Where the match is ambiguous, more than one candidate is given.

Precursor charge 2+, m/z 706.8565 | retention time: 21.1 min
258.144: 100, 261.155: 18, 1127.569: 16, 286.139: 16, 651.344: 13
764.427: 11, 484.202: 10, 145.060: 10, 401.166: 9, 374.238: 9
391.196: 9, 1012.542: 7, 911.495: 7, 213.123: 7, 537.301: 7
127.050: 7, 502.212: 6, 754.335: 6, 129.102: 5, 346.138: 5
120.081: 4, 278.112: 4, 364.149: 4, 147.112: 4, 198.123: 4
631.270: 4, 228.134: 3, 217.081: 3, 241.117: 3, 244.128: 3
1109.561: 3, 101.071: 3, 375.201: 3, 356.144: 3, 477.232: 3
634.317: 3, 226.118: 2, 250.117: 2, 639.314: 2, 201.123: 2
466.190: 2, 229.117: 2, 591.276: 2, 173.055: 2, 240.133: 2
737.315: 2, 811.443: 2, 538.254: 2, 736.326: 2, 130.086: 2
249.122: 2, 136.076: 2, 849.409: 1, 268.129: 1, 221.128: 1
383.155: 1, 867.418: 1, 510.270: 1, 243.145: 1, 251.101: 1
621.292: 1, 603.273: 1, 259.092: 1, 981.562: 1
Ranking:
#1 D[+57.0215]LDTFINYINK: about even
#2 [+57.0215]-DLDTFINYINK: less likely
The site of the modification is ambiguous.
Protein match: Protein disulfide-isomerase 1 (pdi1, Q86IA3)
Ions assigned (best match): 120.081 (Imm-F), 129.102 (y1-18), 130.086 (y1-17), 136.076 (Imm-Y), 145.060 (a1), 147.112 (y1), 201.123 (internal LD-28), 217.081 (internal DT), 221.128 (internal TF-28), 228.134 (internal IN), 229.117 (internal LD), 243.145 (y2-18), 244.128 (y2-17), 249.122 (internal TF), 250.117 (internal NY-28), 258.144 (a2), 261.155 (y2), 268.129 (b2-18), 278.112 (internal NY), 286.139 (b2), 346.138 (internal DTF-18), 364.149 (internal DTF), 374.238 (y3), 375.201 (internal FIN), 383.155 (b3-18), 391.196 (internal INY), 401.166 (b3), 477.232 (internal LDTF), 484.202 (b4-18), 502.212 (b4), 537.301 (y4), 631.270 (b5-18), 634.317 (y5-17), 651.344 (y5), 764.427 (y6), 911.495 (y7), 1012.542 (y8), 1109.561 (y9-18), 1127.569 (y9)

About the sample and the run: Organisms in this study: Dictyostelium discoideum and Salmonella enterica subsp. enterica serovar Typhimurium str. 14028S. Sample details: fraction: gel slice 7. Digested with trypsin. The spectra come from Q Exactive, and fragmentation was by HCD.